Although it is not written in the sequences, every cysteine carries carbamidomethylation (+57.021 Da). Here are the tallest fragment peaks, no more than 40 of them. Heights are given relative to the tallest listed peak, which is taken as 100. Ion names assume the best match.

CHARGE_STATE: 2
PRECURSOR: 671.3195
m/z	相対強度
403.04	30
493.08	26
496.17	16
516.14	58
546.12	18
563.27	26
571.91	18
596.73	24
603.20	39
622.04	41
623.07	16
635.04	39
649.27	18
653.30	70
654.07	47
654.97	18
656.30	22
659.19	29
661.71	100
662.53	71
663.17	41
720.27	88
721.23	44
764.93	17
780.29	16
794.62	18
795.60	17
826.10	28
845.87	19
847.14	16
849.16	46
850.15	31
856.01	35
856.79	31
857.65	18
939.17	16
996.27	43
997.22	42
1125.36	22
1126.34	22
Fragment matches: [(403.04, "y(3) +LDR"), (516.14, "y(4) +L"), (663.17, "y(5) +F"), (720.27, "y(6) +G"), (849.16, "y(7) +E"), (996.27, "y(8) +F"), (1125.36, "y(9) +E"), (563.27, "y(9)^2"), (493.08, "b(4)"), (622.04, "b(5) +E"), (826.10, "b(7) +GF"), (939.17, "b(8) +L"), (623.07, "b(5)+i"), (721.23, "y(6)+i"), (850.15, "y(7)+i")]
Likeliest peptide: TDEFEGFLLDR (firm, 99%)
Modified residues: none; Elemental formula: C60H88N14O21; Calculated mass: 1340.6248 Da; Share of listed intensity explained: 42%; Taxon: Ceratopteris richardii; Order not fixed by the main ion series: T1-D2, L9-R11

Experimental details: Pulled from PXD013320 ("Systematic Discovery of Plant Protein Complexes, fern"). Sampled organism(s): Ceratopteris richardii. Recorded for this sample: run type: fraction series; material: frond extract; extract: native extract, size exclusion chromatography. The protease used was trypsin. The instrument used was Orbitrap Fusion. Expect fragment mass errors of up to 0.5 m/z.